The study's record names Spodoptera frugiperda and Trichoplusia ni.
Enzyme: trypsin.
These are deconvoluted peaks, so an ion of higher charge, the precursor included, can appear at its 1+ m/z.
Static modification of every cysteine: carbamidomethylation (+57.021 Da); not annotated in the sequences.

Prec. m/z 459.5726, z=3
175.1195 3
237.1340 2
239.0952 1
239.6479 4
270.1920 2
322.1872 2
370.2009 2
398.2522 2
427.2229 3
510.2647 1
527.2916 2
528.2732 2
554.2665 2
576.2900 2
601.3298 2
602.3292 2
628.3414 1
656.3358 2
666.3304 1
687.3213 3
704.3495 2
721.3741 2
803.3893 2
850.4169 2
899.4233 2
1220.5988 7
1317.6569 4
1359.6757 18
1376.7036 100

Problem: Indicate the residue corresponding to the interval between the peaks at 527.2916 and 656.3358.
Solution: Observed 129.0442, residue mass 129.0426, matched to glutamate (E).

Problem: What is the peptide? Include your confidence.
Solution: RLQEEQDRFR
Confidence: 99%

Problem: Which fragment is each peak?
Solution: y1 175.1195; y3^2+ 239.6479; b2 270.1920; y2 322.1872; b3 398.2522; b4-NH3 510.2647; b4 527.2916; y8^2+ 554.2665; y4-NH3 576.2900; a5 628.3414; b5 656.3358; y5-NH3 704.3495; y5 721.3741; y6 850.4169; b7 899.4233; y9 1220.5988; precursor 1376.7036

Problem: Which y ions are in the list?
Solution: y1, y2, y3, y5, y6, y8 and y9.